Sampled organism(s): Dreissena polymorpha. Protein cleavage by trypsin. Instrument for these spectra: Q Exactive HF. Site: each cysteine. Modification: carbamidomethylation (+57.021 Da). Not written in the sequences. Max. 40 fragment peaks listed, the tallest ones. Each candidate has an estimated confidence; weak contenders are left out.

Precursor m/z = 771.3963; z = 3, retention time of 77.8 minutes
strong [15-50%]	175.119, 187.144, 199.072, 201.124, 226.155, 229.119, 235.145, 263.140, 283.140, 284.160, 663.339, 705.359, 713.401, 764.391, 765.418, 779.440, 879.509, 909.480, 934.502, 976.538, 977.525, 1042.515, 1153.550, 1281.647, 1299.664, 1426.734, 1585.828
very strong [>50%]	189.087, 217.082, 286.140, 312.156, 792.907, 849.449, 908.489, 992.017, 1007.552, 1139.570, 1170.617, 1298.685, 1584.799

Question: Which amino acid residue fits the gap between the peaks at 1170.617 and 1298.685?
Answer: The peaks are 128.068 apart, matching glutamine (Q) with residue mass 128.059.

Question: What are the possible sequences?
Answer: DTIDGLLGTQQYVEFRDTLK, firm

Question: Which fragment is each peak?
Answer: a2 (189.087) | b2-18 (199.072) | internal ID-28 (201.124) | b2 (217.082) | internal ID (229.119) | internal YV-28 (235.145) | internal YV (263.140) | internal IDG (286.140) | b3-18 (312.156) | y11-17^2+ (705.359) | y12^2+ (764.391) | y6 (779.440) | y13^2+ (792.907) | y14^2+ (849.449) | y7 (908.489) | y16^2+ (934.502) | y17^2+ (992.017) | y8 (1007.552) | y9 (1170.617) | y10-17 (1281.647) | y10 (1298.685) | y11 (1426.734) | y13 (1584.799)

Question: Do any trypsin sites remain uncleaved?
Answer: The number of missed sites is 1: after R16.

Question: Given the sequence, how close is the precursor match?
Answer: -1.1 ppm, based on a calculated m/z of 771.3971.

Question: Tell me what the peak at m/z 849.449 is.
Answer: The identity of the m/z 849.449 peak is y14^2+: the last 14 residues (LGTQQYVEFRDTLK), charge 2+.

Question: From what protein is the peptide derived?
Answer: Uncharacterized protein (DPMN_045243, A0A9D4D5V9), residues 67 to 86.